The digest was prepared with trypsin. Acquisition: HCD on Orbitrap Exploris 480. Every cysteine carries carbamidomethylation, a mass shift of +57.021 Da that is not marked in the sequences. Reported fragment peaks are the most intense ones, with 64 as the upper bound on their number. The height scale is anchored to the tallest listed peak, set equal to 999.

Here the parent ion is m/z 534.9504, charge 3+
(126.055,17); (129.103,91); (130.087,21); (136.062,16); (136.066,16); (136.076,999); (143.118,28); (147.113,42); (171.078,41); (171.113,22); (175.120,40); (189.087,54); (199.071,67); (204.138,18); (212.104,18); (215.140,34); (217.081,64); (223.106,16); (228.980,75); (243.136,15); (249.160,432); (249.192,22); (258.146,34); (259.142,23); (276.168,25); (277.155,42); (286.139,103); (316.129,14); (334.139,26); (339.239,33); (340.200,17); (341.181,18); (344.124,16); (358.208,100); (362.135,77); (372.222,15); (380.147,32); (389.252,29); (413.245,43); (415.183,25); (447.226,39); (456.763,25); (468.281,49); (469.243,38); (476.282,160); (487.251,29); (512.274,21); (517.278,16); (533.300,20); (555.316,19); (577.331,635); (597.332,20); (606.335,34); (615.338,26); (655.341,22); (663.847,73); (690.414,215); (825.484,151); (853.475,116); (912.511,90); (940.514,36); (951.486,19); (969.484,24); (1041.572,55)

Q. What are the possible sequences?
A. YIDGLESPLKEPNK
How sure: near certain, 99%

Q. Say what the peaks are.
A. 147.113 y1+, 358.208 y3+, 487.251 y4+, 615.338 y5+, 825.484 y7+, 413.245 y7++, 912.511 y8+, 456.763 y8++, 606.335 y11++, 663.847 y12++, 277.155 b2+, 129.103 y1-H2O+, 130.087 y1-NH3+, 340.200 y3-H2O+, 341.181 y3-NH3+, 469.243 y4-H2O+, 597.332 y5-H2O+, 512.274 y9-H2O++, 655.341 y12-NH3++, 259.142 b2-H2O+, 249.160 a2+, 143.118 internal GL-CO, 171.113 internal GL, 189.087 internal ES-CO, 199.071 internal ES-H2O, 212.104 internal PN, 215.140 internal LE-CO, 217.081 internal ES, 243.136 internal LE, 258.146 internal KE, 286.139 internal IDG, 339.239 internal PLK, 415.183 internal DGLE, 468.281 internal PLKE, 136.076 immonium Y

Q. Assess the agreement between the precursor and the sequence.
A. The deviation from the calculated m/z of 534.9506 is -0.4 ppm.